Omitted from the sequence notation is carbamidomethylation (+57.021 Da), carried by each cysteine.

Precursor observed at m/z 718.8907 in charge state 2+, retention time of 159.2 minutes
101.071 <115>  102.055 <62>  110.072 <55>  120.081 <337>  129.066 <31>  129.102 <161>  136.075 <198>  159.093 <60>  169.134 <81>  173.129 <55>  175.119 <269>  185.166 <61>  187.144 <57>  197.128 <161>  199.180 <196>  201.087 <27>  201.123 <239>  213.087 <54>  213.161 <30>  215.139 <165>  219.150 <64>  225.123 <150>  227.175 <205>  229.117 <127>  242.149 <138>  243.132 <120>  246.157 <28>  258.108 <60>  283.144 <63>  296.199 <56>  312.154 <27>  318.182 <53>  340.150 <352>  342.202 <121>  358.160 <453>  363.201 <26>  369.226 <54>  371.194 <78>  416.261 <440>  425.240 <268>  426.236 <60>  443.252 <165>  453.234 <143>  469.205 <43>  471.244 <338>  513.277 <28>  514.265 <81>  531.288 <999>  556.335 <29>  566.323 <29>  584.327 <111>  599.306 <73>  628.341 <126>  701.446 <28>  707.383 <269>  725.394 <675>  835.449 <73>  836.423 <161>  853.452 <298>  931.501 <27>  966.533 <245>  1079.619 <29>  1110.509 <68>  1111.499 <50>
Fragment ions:
175.119 → y1
246.157 → y2
416.261 → y4
531.288 → y5
628.341 → y6
725.394 → y7
363.201 → y7 2+
853.452 → y8
966.533 → y9
1079.619 → y10
243.132 → b2
358.160 → b3
471.244 → b4
584.327 → b5
514.265 → y5-NH3
836.423 → y8-NH3
225.123 → b2-H2O
340.150 → b3-H2O
453.234 → b4-H2O
566.323 → b5-H2O
102.055 → a1
215.139 → a2
443.252 → a4
556.335 → a5
199.180 → int. IL-CO
201.123 → int. LD-CO
213.087 → int. PN(deam)
227.175 → int. IL
229.117 → int. LD
242.149 → int. LQ
342.202 → int. LDI
101.071 → Q immonium
First choice: ELDILQPPN(deam)GLAR
Conf.: confident, 99%
Molecular formula: C63H105N17O21
Precursor mass error: -0.2 ppm
Bond coverage: 10 of 12
Residues the ladder does not order: E1-L2, G10-L11

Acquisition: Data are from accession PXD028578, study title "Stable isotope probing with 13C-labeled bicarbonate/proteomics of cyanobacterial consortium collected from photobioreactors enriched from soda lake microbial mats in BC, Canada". Cell pellets lysed in SDT buffer with bead beating and heating; FASP tryptic digestion; nanoLC on 50 cm PepMap C18 column, 260 min gradient, Q Exactive Plus Orbitrap; 13C/12C of peptides by Calis-p. Digest: trypsin. Ions fragmented via HCD.